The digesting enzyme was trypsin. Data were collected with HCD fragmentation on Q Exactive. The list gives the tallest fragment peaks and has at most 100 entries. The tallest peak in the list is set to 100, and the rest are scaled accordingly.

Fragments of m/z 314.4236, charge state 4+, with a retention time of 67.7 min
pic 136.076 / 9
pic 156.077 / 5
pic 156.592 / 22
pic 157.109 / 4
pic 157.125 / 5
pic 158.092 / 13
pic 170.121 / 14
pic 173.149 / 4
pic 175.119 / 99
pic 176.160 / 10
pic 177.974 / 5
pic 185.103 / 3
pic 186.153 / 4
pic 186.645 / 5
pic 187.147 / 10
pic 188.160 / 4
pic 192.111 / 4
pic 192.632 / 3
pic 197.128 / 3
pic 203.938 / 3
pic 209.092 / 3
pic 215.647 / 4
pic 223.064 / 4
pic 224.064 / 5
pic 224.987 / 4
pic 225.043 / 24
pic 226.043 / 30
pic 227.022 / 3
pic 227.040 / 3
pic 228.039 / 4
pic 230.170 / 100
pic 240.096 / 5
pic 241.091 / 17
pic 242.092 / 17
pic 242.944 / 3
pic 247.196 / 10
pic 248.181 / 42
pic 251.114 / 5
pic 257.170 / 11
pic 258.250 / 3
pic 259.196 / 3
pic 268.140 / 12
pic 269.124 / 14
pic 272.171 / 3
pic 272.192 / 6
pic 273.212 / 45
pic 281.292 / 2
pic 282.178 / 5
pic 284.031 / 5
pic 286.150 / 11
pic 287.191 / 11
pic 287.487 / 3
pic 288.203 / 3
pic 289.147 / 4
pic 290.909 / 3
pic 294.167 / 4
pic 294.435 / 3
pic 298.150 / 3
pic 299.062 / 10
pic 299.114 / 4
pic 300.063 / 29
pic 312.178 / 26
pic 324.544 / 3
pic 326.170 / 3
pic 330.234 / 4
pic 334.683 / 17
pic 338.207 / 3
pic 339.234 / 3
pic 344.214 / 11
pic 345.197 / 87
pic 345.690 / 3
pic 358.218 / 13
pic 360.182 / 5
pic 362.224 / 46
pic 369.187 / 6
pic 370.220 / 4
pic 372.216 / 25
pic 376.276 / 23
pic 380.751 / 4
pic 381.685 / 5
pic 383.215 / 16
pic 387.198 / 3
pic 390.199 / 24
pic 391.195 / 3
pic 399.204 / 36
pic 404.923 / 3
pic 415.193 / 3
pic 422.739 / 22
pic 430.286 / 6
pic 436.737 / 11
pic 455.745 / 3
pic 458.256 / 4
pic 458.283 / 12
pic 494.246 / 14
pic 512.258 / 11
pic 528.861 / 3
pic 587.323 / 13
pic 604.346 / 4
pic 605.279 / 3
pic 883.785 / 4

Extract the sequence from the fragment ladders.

From precursor m/z 314.4236 and charge 4+, the neutral mass comes to 1253.665 Da.

y series (read from the C-terminus; start 19.018, water plus a proton):
y1 175.119: +156.101 = R
y2 312.178: +137.059 = H
y3 383.215: +71.037 = A
y4 512.258: +129.043 = E
From the final y ion to the whole peptide (MH+): 742.41 = a gap, left open

b ladder (N-terminus first), start = proton (1.007):
b1 345.197: +344.190 = D with the terminal +229.16
b2 458.283: +113.086 = L/I
b3 587.323: +129.040 = E

The complement of y 512.258 lies 156.10 from b 587.323: R

Matched peptide: [TMT6plex]-DIEREAHR. Calculated mass: 1253.668 Da. Caveat: nothing in these steps tells L from I.

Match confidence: high
Peak labels:
y2++: 156.592
y1-H2O: 157.109
y1-NH3: 158.092
y1: 175.119
y3++: 192.111
intact tag: 230.170
y2-H2O: 294.167
y2: 312.178
y5-NH3++: 326.170
y5++: 334.683
b1: 345.197
b4++: 372.216
y3: 383.215
y6-H2O++: 390.199
y6++: 399.204
int ERE: 415.193
a2: 430.286
b5++: 436.737
y7++: 455.745
b2: 458.283
y4-H2O: 494.246
y4: 512.258
b3: 587.323